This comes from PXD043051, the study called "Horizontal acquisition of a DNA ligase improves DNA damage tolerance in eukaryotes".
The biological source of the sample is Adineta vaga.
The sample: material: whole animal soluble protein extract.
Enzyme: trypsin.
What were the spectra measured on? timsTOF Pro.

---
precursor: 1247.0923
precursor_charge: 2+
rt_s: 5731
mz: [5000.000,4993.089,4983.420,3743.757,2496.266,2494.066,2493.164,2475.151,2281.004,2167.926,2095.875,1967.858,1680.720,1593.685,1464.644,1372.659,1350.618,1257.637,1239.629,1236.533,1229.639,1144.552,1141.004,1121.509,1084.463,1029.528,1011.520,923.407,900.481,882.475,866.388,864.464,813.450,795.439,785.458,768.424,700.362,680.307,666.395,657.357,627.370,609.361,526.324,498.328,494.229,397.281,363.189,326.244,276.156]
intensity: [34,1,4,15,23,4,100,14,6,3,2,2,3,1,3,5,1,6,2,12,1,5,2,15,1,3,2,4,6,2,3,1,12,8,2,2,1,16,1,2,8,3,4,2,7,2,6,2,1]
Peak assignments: [(276.16, "y2 +EK"), (363.19, "y3 +S"), (494.23, "y4 +M"), (680.31, "y5 +W"), (866.39, "y6 +W"), (923.41, "y7 +G"), (1121.51, "y9 +PT"), (1236.53, "y10 +D"), (1680.72, "y14"), (1967.86, "y16 +TW"), (2167.93, "y18 +AE"), (1084.46, "y18^2"), (2281.00, "y19 +L"), (1141.00, "y19^2"), (326.24, "b3 +VLL"), (397.28, "b4 +A"), (526.32, "b5 +E"), (627.37, "b6 +T"), (813.45, "b7 +W"), (1257.64, "b11"), (1372.66, "b12 +D"), (609.36, "b6-H2O"), (795.44, "b7-H2O"), (1239.63, "b11-H2O"), (498.33, "a5"), (785.46, "a7"), (1229.64, "a11"), (2493.16, "parent")]
Candidates, best first:
* VLLAETWTEDVDPTGWWMSEK, more likely than not, 70%
* VLLAETWTDEVDPTGWWMSEK, less likely, 30%
These differ by one swap of neighbours.
Neutral mass: 2492.170 Da